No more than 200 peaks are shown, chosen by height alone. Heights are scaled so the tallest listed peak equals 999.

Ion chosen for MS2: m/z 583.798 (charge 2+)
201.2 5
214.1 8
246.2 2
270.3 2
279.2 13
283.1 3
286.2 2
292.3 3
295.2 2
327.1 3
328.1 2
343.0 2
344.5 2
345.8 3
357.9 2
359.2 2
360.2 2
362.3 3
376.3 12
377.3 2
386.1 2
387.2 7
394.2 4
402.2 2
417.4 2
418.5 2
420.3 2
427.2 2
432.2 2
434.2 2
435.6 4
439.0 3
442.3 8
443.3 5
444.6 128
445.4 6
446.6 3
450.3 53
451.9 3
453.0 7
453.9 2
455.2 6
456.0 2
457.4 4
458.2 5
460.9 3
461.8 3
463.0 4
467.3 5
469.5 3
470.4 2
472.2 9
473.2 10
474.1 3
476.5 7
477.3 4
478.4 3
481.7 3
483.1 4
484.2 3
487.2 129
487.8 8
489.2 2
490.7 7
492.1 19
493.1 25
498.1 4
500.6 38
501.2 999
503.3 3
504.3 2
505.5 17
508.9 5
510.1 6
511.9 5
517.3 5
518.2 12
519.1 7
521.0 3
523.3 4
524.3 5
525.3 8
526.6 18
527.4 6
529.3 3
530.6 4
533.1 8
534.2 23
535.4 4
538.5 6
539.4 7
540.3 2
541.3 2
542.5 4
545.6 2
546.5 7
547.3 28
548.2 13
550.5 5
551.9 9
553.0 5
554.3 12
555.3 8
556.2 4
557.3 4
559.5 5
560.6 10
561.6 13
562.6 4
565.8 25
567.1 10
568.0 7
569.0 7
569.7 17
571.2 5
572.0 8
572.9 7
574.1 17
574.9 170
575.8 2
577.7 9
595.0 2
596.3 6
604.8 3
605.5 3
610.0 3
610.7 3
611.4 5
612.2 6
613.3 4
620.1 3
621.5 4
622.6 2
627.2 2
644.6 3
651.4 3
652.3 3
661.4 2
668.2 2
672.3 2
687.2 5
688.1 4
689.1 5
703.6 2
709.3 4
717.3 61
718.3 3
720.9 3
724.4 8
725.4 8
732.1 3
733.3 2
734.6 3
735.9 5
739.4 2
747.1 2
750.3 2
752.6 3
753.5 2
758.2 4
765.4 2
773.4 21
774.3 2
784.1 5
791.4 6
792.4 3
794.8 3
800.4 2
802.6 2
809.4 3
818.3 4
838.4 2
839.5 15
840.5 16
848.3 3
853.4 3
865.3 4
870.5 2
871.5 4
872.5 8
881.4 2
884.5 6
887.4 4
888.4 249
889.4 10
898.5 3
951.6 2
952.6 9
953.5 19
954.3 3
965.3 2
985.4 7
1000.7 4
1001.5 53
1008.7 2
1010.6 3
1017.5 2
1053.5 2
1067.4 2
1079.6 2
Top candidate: (tmt)-GYPPEDIF (0.99)
Modified residues: a TMT 6/10/11-plex tag on the N-terminus | Calculated mass: 1165.5858 Da | Intensity explained: 23% | Backbone bonds with an ion: 5 of 7 | Precursor neutral mass: 1165.581 Da | Residues whose order the peaks leave open: G1-Y2, P4-E5
What each peak is: 888.4 is b6; 574.9 is parent-18^2; 717.3 is y6; 450.3 is b2; 1001.5 is b7; 547.3 is b3; 773.4 is b5; 548.2 is b3 M+1; 889.4 is b6 M+1; 718.3 is y6 M+1; 774.3 is b5 M+1

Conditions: The sample comes from Rattus norvegicus. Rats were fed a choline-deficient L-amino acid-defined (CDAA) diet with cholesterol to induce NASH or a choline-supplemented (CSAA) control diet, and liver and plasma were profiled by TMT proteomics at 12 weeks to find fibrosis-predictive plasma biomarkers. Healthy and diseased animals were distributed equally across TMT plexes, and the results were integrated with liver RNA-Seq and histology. Sample details: strain: Han Wistar (RjHan:WI); time: 12 weeks on diet; diet: CDAA and CSAA animals mixed in one TMT plex. Digestion: trypsin. MS2 spectra: CID, acquired on Orbitrap Fusion Lumos. MS2 resolution: low (0.5 m/z tolerance).